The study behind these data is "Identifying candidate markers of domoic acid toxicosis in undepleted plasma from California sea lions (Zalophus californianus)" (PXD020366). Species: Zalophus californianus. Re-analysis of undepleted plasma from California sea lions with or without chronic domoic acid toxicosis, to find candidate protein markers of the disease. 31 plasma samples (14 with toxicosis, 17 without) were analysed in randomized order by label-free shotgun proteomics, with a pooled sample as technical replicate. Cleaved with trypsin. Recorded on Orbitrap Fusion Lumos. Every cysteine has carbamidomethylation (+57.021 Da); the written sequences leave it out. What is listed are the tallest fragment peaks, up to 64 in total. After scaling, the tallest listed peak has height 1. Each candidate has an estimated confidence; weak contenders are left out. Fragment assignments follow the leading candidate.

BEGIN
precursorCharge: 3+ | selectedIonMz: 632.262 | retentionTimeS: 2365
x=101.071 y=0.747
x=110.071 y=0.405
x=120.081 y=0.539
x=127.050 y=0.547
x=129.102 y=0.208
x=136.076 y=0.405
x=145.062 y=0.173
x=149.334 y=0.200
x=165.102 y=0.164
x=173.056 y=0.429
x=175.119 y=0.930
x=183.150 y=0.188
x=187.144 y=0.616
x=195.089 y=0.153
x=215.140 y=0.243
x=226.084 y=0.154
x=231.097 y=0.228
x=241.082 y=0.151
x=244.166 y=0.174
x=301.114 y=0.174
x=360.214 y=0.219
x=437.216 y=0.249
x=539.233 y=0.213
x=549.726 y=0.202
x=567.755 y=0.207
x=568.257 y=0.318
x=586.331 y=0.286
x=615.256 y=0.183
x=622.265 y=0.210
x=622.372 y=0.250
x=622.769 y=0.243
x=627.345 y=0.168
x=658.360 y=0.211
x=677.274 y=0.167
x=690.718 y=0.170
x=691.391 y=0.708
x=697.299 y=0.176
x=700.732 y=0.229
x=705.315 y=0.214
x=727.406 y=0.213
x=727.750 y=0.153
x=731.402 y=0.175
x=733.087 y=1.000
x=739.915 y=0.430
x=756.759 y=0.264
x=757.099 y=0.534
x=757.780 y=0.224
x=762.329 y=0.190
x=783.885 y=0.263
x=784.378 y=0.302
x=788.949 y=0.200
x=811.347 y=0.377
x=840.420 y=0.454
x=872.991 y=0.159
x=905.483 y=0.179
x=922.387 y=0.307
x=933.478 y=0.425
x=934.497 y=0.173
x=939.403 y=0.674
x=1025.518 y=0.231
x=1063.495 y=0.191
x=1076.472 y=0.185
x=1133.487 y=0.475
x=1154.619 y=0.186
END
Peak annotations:
175.119 → y1+
437.216 → y3+
568.257 → y4+
697.299 → y5+
811.347 → y6+
939.403 → y7+
1076.472 → y8+
1133.487 → y9+
762.329 → y12++
173.056 → b2+
301.114 → b3+
922.387 → y7-NH3+
622.265 → y10-H2O++
622.769 → y10-NH3++
145.062 → a2+
101.071 → immonium Q
110.071 → immonium H
120.081 → immonium F
Suggested sequence: GDQADFQGHQNEMFDR 0.99
PTMs: none
Share of listed intensity explained: 35%
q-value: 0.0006
From protein: Apolipoprotein B-100 isoform X1 (APOB, A0A6J2FF83)
Precursor neutral mass: 1893.764 Da
Residues the ladder does not order: G1-D2, D5-Q7, F14-D15